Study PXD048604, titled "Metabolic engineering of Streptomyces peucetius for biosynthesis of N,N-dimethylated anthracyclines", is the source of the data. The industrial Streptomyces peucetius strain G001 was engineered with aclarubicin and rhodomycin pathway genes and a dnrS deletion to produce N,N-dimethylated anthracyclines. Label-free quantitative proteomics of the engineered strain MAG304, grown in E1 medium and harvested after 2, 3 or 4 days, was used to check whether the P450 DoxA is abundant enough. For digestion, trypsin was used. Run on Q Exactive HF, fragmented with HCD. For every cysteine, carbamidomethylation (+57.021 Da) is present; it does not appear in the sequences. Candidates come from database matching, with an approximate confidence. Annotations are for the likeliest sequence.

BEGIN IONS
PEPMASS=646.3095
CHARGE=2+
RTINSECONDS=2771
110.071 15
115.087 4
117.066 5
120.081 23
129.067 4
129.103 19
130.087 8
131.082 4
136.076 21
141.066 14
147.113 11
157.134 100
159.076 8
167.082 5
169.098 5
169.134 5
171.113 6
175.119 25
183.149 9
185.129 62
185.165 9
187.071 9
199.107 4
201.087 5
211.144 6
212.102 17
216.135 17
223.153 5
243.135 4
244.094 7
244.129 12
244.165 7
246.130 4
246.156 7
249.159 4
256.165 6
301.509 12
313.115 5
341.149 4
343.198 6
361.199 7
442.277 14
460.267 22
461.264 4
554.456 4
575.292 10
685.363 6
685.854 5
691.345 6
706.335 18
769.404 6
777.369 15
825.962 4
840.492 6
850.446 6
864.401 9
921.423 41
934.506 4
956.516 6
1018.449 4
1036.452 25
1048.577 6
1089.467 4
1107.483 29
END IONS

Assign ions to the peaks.
  131.082 int(SA-28)
  141.066 int(SA-18)
  157.134 a2
  159.076 int(SA)
  175.119 y1
  185.129 b2
  187.071 int(AD)
  244.094 int(ADG)
  256.165 b3
  361.199 y2
  460.267 y3
  575.292 y4
  706.335 y5
  777.369 y6
  864.401 y7
  921.423 y8
  1018.449 y9-18
  1036.452 y9
  1089.467 y10-18
  1107.483 y10

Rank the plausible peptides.
ALADGSAMDVWR
Estimated confidence: 0.99